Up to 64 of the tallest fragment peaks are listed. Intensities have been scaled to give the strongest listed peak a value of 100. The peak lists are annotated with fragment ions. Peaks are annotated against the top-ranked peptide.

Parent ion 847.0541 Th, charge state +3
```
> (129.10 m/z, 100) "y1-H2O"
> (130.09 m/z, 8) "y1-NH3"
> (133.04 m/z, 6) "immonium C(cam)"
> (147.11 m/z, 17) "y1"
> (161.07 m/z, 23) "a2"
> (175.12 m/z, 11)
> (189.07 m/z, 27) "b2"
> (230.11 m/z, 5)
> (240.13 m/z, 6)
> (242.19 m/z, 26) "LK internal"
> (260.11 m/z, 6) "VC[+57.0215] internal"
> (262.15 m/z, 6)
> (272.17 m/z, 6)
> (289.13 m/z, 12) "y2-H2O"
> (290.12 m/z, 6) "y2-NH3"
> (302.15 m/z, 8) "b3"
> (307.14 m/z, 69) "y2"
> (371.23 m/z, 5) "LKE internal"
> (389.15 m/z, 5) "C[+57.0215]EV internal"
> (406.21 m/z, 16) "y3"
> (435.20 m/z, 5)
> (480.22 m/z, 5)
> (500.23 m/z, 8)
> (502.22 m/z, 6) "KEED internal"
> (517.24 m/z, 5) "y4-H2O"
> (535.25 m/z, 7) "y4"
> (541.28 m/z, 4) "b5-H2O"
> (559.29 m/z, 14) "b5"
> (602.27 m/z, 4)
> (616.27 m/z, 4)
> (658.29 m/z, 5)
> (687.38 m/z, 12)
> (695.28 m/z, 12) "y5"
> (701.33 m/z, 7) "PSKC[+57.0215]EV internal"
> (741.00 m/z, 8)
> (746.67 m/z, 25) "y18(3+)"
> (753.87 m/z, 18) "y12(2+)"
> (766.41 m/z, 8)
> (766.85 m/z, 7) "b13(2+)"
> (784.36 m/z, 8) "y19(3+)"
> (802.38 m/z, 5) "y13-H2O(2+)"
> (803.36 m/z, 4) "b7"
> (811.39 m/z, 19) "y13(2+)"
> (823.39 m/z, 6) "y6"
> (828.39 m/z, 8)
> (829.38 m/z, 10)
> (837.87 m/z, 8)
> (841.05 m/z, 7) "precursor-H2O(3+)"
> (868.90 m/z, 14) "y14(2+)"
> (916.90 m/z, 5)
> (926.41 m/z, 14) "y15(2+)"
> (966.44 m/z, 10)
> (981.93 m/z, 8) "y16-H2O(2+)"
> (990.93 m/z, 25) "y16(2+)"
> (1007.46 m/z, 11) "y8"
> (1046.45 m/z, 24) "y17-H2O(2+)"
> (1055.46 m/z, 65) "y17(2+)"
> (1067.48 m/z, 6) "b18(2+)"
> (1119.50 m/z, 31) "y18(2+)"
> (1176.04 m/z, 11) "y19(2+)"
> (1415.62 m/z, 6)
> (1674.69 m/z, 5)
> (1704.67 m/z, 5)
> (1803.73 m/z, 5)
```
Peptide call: GMLKEEDDDTERLPSKC[+57.0215]EVC[+57.0215]K (prob. 99%)
Modified residues: carbamidomethylation on C17 and carbamidomethylation on C20
Molecular formula: C102H171N29O40S3
Monoisotopic mass: 2538.1400 Da
Intensity explained: 82%
From protein: Protein canopy homolog 4 (CNPY4, Q8N129)
Location: 22-42
Organism: Homo sapiens

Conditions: Source organism: Homo sapiens. Recorded for this sample: clinical group: histologically normal; time: fetal; material: liver; extract: basic reversed-phase peptide fractionation; method: basic reversed-phase fractionation, LTQ Orbitrap Elite; fraction: 06. Precursor fragmentation: HCD.